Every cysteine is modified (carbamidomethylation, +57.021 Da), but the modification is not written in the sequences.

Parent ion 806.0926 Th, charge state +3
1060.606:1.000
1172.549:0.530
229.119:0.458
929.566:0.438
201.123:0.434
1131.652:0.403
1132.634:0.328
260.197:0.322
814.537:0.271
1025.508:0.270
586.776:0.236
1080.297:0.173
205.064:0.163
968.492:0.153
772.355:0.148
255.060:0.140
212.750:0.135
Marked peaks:
201.12 → a2
205.06 → internal-GM(ox)
229.12 → b2
260.20 → y2
586.78 → b11++
814.54 → y7
929.57 → y8
968.49 → b9
1025.51 → b10
1060.61 → y9
1131.65 → y10
1172.55 → b11
Putative peptide: VETAPHSFVGM(ox)LAMDQSLLLLK (90%)
Chemical formula: C108H178N26O32S2; Theoretical neutral mass: 2415.2542 Da; Precursor error: +0.7 ppm; From protein: TEP1-F (RvY_13322, A0A1D1VMF5); Protein positions: 619-640; Stretches of unproven order: V1-E2, T3-V9, Q16-L20, L21-K22

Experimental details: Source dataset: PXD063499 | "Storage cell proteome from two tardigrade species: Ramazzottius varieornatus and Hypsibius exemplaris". The study covers Ramazzottius varieornatus and Hypsibius exemplaris. Conditions of this sample: material: storage cells; treatment: starved 48 h. Enzymatic digestion was performed using trypsin. MS/MS on Orbitrap Exploris 480, fragmentation by HCD.